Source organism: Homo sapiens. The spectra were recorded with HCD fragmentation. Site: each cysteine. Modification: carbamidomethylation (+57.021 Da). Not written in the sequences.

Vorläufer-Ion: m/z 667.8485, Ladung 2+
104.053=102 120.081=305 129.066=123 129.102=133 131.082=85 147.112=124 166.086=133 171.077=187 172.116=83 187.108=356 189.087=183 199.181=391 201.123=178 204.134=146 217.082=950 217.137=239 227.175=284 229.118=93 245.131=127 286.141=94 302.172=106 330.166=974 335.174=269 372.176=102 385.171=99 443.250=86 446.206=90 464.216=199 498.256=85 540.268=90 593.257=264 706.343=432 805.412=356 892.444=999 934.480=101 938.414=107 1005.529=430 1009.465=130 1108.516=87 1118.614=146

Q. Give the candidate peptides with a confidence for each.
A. TDLLSVIEEMGK (very strong)

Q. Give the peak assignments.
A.
104.053: Imm-M
129.102: y1-H2O
147.112: y1
187.108: y2-NH3
189.087: a2
199.181: int. LL-CO
201.123: int. LS
204.134: y2
217.082: b2
227.175: int. LL
229.118: int. DL
302.172: a3
330.166: b3
335.174: y3
372.176: int. IEE
443.250: b4
446.206: y4-H2O
464.216: y4
593.257: y5
706.343: y6
805.412: y7
892.444: y8
1005.529: y9
1118.614: y10

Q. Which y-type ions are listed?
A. y1, y2, y3, y4, y5, y6, y7, y8, y9 and y10.